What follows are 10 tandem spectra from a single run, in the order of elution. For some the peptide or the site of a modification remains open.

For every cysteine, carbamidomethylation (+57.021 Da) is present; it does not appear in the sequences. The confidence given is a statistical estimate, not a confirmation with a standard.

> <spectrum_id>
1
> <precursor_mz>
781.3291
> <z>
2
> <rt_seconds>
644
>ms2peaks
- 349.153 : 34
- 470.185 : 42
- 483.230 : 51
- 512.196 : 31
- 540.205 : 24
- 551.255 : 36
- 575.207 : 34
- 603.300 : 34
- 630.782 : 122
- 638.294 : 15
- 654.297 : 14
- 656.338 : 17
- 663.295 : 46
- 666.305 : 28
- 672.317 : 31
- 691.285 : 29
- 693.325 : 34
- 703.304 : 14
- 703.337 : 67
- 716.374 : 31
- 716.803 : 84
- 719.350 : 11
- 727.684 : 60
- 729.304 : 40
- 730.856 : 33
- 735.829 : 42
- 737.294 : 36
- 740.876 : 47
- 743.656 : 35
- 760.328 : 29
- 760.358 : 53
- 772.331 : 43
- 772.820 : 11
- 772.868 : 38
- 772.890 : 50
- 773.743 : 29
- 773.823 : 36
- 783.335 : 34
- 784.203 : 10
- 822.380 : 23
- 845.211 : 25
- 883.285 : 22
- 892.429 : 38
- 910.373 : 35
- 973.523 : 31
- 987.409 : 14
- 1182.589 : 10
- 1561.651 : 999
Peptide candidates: no confident match
Observed mass: 1560.644 Da

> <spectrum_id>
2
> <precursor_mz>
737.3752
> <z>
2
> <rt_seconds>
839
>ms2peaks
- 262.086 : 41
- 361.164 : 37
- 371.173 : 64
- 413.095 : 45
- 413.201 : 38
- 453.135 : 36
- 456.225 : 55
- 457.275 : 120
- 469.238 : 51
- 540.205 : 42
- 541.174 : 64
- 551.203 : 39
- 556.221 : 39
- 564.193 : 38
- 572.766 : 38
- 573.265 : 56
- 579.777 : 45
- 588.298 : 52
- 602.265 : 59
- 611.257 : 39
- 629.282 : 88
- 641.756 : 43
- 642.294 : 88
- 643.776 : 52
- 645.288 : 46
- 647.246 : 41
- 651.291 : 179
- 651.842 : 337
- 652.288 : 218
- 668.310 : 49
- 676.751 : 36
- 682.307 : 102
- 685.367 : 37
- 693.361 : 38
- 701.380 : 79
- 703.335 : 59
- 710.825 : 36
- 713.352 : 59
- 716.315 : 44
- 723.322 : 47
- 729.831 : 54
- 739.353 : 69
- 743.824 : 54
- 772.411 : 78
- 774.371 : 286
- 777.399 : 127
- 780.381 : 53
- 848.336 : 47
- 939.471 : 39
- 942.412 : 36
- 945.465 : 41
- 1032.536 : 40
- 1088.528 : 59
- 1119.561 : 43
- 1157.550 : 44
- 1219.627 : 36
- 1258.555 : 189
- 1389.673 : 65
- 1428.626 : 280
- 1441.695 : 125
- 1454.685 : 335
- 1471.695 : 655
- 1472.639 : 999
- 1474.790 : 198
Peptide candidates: no reliable match
Observed mass: 1472.736 Da

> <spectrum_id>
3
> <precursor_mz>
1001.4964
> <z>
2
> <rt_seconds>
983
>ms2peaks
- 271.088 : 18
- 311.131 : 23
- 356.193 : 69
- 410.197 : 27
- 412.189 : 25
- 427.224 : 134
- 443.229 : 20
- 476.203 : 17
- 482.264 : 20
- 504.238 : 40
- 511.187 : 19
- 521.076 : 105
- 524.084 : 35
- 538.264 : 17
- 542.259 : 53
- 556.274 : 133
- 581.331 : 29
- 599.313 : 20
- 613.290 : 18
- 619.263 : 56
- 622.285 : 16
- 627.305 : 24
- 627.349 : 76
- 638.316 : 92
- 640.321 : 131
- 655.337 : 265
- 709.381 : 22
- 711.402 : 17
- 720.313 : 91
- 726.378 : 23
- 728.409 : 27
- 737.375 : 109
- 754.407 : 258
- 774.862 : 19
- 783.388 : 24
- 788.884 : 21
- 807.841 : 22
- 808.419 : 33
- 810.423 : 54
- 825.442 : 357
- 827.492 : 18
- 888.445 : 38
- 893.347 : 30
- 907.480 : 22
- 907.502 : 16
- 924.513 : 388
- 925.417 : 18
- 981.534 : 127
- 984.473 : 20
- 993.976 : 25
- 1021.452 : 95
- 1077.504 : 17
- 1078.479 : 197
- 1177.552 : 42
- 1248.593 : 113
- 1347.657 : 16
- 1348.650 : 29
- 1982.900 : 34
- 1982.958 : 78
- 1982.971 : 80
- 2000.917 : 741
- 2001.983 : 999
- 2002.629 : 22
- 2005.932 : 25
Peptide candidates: no peptide assigned
Observed mass: 2000.978 Da

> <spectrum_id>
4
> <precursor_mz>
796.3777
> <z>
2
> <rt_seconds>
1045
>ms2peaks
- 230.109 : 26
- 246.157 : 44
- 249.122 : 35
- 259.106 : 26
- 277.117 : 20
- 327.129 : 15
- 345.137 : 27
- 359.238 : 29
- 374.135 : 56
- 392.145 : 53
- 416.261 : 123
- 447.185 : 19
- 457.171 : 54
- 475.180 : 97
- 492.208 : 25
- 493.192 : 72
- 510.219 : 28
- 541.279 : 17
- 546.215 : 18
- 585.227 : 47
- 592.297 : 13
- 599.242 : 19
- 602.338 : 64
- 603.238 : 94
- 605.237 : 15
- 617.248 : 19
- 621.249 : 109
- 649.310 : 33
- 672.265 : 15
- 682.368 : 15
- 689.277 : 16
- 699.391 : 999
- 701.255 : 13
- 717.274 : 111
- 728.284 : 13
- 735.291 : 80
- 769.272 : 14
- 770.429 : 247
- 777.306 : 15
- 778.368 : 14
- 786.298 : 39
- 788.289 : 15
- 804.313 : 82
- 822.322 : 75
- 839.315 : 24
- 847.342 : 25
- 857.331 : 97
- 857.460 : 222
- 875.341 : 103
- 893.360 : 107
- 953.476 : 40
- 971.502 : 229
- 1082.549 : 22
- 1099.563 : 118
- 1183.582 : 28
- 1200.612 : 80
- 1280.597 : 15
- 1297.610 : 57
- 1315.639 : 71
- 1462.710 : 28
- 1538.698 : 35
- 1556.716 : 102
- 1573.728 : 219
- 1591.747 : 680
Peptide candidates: not identified
Observed mass: 1590.741 Da

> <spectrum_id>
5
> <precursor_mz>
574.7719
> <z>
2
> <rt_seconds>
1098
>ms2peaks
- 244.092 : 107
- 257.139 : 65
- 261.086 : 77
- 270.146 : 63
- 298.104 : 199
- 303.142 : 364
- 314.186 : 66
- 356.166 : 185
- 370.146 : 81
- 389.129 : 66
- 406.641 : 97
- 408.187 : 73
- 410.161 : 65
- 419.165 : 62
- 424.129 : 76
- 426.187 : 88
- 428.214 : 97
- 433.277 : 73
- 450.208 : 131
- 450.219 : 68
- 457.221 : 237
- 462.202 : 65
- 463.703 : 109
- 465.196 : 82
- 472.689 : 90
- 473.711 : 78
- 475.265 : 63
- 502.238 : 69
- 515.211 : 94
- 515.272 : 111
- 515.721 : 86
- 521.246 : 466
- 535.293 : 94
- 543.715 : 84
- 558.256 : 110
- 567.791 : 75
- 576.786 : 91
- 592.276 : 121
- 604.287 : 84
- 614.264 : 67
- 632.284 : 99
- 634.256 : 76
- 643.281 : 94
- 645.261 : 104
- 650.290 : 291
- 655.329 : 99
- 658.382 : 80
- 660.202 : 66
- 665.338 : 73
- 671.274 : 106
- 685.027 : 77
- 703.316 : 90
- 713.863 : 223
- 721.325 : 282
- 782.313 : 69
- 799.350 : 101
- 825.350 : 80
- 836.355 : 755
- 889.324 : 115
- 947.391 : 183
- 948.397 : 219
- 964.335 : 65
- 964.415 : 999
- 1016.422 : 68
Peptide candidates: {"LQEEQTNMR": "unlikely"}
Observed mass: 1147.529 Da
Ion assignments:
* 521.246 = y4
* 632.284 = y5-NH3

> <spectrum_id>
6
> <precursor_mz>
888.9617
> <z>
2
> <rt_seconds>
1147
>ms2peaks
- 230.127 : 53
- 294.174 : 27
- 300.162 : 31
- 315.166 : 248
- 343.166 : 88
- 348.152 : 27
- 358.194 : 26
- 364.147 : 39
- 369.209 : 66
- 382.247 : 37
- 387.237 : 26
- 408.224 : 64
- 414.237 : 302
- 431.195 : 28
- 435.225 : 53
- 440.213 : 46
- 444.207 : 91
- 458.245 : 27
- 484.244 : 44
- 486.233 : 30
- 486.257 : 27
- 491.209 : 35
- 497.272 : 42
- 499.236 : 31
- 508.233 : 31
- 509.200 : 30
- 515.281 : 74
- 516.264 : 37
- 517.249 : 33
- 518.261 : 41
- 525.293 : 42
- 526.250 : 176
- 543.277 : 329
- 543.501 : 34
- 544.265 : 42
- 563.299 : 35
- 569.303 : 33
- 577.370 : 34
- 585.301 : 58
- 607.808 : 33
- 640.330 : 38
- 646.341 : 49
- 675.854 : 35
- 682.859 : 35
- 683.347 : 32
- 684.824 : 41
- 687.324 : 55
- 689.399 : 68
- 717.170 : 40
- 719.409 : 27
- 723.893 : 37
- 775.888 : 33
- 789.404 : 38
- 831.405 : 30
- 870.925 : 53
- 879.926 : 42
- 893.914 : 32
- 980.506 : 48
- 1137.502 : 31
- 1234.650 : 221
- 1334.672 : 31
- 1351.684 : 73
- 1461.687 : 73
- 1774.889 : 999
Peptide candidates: unknown
Observed mass: 1775.909 Da

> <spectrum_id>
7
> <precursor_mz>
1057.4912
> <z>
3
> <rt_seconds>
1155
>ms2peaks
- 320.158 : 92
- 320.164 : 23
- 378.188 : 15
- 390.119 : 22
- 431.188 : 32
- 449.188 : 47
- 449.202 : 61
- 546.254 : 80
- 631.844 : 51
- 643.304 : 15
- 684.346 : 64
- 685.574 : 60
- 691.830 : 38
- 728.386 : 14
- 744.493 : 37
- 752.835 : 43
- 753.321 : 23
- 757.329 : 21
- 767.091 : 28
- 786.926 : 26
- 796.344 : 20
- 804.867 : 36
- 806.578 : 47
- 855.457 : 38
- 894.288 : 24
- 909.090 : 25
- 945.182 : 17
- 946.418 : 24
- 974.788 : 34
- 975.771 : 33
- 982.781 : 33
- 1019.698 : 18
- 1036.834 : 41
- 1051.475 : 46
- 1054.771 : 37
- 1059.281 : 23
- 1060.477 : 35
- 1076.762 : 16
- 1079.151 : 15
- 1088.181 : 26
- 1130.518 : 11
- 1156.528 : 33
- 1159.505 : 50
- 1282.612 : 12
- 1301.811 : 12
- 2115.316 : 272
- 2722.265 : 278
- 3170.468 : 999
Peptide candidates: no confident match
Observed mass: 3169.452 Da

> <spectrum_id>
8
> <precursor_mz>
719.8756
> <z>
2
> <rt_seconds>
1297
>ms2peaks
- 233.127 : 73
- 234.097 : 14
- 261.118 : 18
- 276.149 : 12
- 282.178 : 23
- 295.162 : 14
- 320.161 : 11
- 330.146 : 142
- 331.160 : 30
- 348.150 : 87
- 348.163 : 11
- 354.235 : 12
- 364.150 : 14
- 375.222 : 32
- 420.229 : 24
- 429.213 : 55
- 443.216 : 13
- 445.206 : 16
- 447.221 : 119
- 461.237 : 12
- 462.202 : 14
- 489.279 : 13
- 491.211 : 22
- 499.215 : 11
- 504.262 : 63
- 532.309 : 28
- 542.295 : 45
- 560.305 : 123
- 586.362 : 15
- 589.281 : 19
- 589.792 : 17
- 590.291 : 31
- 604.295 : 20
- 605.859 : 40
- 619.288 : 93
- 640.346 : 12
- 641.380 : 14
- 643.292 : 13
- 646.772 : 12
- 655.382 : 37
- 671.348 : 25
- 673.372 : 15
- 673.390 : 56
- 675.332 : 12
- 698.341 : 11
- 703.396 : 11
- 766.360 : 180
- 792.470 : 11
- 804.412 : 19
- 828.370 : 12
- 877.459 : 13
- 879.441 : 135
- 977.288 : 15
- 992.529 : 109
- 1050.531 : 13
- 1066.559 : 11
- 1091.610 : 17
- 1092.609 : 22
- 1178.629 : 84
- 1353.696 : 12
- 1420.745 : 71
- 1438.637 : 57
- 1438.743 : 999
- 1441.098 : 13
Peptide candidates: none found
Observed mass: 1437.737 Da

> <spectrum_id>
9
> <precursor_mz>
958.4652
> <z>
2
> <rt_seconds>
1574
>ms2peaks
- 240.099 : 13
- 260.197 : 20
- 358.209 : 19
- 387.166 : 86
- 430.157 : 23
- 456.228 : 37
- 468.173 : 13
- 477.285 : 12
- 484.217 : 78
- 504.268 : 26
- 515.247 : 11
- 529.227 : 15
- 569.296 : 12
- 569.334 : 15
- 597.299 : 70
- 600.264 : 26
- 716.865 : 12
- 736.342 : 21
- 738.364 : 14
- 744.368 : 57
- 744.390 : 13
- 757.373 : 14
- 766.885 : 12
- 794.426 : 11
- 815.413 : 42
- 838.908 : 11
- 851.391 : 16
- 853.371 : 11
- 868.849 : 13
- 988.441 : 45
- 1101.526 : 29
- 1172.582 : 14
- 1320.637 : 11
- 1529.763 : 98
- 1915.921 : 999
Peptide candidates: unidentified
Observed mass: 1914.916 Da

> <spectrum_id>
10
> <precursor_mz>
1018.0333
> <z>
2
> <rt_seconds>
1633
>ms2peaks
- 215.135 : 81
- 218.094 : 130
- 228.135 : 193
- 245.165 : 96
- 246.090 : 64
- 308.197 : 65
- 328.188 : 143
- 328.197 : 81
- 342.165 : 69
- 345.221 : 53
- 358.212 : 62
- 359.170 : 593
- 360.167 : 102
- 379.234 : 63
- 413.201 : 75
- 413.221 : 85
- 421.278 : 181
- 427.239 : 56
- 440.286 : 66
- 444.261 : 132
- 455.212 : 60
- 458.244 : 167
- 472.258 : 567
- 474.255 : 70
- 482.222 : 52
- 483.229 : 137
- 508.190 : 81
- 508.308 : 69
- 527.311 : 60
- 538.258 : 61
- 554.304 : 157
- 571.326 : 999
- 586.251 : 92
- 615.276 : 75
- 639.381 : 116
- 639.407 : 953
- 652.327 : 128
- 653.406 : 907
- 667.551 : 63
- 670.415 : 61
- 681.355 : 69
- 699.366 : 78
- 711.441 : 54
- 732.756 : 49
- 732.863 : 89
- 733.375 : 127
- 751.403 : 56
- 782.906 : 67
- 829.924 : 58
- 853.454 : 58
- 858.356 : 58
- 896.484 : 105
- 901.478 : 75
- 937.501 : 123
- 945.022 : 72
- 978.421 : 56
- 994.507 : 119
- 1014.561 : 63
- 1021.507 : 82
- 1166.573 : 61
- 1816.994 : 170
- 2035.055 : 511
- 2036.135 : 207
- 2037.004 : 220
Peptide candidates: not identified
Observed mass: 2034.052 Da

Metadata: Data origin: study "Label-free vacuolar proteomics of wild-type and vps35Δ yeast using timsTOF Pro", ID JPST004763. The sample under study is from Saccharomyces cerevisiae. Vacuoles were isolated from wild-type and vps35 deletion Saccharomyces cerevisiae grown to stationary phase and analysed by label-free proteomics. The aim was to identify retromer cargoes that accumulate in vacuoles when the retromer subunit Vps35 is missing. Sample details: strain: BY4741; material: isolated vacuoles; genotype: vps35 deletion; time: stationary phase. The digestion used trypsin. The mass spectrometer used for acquisition was timsTOF Pro.